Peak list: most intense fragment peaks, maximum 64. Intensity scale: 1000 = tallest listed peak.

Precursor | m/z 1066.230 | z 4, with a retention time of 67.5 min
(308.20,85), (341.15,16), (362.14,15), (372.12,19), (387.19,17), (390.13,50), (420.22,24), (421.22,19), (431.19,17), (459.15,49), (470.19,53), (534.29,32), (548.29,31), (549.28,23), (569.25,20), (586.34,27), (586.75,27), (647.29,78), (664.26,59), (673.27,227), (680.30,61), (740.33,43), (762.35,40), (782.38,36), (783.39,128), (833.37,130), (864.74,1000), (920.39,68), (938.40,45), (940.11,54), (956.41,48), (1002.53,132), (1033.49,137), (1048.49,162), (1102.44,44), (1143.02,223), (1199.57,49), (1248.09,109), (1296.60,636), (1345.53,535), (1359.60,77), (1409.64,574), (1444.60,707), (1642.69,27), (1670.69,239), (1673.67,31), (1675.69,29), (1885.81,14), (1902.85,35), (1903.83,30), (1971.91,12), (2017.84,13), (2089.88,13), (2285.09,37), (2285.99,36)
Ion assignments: 1359.60 = y12, 680.30 = y12++, 1675.69 = y15, 1902.85 = y17, 2017.84 = y18, 1143.02 = y21++, 762.35 = y21+++, 1199.57 = y22++, 1248.09 = y23++, 1296.60 = y24++, 864.74 = y24+++, 1409.64 = y26++, 940.11 = y26+++, 390.13 = b3, 1102.44 = b9, 1345.53 = b11, 673.27 = b11++, 1444.60 = b12, 1670.69 = b14, 387.19 = y3-H2O, 1885.81 = y17-NH3, 372.12 = b3-H2O, 459.15 = b4-H2O, 664.26 = b11-H2O++, 362.14 = a3, 1642.69 = a14, 308.20 = int. PPL, 341.15 = int. PEN, 470.19 = int. PENE, 534.29 = int. PEPPL
Candidate peptides:
1. [Acetyl]-MDTSENRPENEVPEPPLPVADQVSNDERPEGGAEEEEK (fairly confident, 90%)
Modifications: acetylation on the N-terminus; Chemical formula: C175H273N49O73S; Calculated monoisotopic mass: 4260.8877 Da; Cleavages seen: 12 of 37; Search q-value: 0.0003; Protein match: Apoptotic chromatin condensation inducer in the nucleus (Acin1, Q9JIX8); Neutral mass: 4260.891 Da; Order not shown by the fragments: M1-T3, S4-E9, N10-E11, P13-E14, P18-A20, Q22-V23, S24-D26, E27-K38

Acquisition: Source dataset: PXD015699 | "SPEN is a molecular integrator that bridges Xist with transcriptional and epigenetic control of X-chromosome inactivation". Derived from Mus musculus. Sample details: material: nuclear extract; extract: GFP-trap immunoprecipitate. Proteins were cut into peptides with trypsin. Instrument: Q Exactive HF-X (fragmentation by HCD).